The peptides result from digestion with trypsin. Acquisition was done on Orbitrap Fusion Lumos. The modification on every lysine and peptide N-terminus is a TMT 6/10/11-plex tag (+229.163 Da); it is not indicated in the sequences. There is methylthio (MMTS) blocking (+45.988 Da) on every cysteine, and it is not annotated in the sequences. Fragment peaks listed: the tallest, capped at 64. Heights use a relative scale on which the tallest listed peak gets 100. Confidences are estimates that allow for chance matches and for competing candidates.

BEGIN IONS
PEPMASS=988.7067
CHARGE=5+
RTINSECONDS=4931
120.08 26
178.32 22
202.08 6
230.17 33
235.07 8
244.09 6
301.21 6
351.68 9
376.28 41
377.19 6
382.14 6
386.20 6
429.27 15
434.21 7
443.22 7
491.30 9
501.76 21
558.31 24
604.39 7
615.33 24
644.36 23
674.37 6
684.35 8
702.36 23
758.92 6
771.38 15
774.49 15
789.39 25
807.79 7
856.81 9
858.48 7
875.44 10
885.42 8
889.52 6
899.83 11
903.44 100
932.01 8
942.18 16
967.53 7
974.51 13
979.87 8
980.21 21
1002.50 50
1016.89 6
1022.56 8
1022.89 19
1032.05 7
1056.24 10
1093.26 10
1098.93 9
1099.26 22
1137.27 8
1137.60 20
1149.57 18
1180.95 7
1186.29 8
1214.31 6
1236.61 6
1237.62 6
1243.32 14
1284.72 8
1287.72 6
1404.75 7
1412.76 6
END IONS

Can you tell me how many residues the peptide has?
38 residues long.

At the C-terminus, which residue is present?
Lysine, written K.

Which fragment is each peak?
y1+ 376.28; y2+ 491.30; y3+ 604.39; y5+ 774.49; y6+ 889.52; y9+ 1287.72; y9++ 644.36; y13++ 858.48; y14++ 932.01; y15++ 967.53; y16++ 1032.05; y20++ 1412.76; y20+++ 942.18; y21+++ 979.87; y22+++ 1022.56; y23+++ 1056.24; y24+++ 1098.93; y25+++ 1137.27; y26+++ 1186.29; b1+ 301.21; b3+ 429.27; b4+ 558.31; b5+ 615.33; b6+ 702.36; b7+ 789.39; b8+ 903.44; b9+ 1002.50; b10+ 1149.57; b11+ 1236.61; b6-H2O+ 684.35; b7-H2O+ 771.38; b8-H2O+ 885.42; a6+ 674.37; a8+ 875.44; a9+ 974.51; internal SN 202.08; internal SM[Oxidation] 235.07; internal DQ 244.09; internal FSM[Oxidation] 382.14; Imm-F 120.08; intact tag 230.17; y21+++ isotope 980.21; y22+++ isotope 1022.89; y24+++ isotope 1099.26; y25+++ isotope 1137.60

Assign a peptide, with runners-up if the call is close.
AGAEGSSNVFSM[Oxidation]FDQTQIQEFKEAFTVIDQNRDGIIDK
Reliability: near certain, 99%

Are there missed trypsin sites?
2 left uncut: after K22 and R32.

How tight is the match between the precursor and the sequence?
Theory gives m/z 988.7064; the error is then +0.3 ppm.

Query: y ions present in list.
y1, y2, y3, y5, y6, y9, y13, y14, y15, y16, y20, y21, y22, y23, y24, y25 and y26.